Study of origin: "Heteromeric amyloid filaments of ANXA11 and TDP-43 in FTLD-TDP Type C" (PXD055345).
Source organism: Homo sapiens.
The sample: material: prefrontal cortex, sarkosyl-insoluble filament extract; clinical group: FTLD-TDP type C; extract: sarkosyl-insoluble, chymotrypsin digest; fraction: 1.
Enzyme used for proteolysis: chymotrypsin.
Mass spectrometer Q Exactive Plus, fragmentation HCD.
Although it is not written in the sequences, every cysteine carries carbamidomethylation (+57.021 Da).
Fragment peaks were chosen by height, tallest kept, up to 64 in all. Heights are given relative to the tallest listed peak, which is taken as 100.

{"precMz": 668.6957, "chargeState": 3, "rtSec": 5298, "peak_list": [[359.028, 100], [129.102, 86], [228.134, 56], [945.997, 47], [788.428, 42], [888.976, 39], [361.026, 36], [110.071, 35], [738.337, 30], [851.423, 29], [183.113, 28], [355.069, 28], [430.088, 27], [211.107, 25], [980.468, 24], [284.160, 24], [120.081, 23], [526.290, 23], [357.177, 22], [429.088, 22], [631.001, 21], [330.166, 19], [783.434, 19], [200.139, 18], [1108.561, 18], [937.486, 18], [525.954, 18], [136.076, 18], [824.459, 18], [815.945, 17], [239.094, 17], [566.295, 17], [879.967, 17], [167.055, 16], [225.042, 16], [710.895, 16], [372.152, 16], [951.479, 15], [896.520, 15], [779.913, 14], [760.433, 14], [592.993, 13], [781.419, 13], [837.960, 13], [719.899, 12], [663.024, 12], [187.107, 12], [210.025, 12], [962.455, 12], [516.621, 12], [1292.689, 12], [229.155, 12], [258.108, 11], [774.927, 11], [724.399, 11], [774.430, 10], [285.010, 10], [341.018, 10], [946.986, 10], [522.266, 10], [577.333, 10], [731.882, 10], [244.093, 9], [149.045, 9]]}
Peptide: LNEQVKAIKELGDHVTN[-17.0265]L, probability 0.45
Assigned peaks: y3 (330.166), y5 (566.295), y7 (738.337), y8 (851.423), y9 (980.468), y10 (1108.561), y12 (1292.689), y13++ (710.895), y14++ (760.433), y15++ (824.459), y16++ (888.976), y17++ (945.997), y17+++ (631.001), b2 (228.134), b3 (357.177), b7 (783.434), b8 (896.520), b10++ (577.333), b13++ (719.899), b14++ (788.428), b15++ (837.960), y9-H2O (962.455), y15-NH3++ (815.945), y17-NH3++ (937.486), b2-NH3 (211.107), b14-NH3++ (779.913), b16-NH3++ (879.967), a2 (200.139), p-NH3+++ (663.024), internal NE (244.093), internal EQ (258.108), internal NEQ (372.152), H immonium (110.071)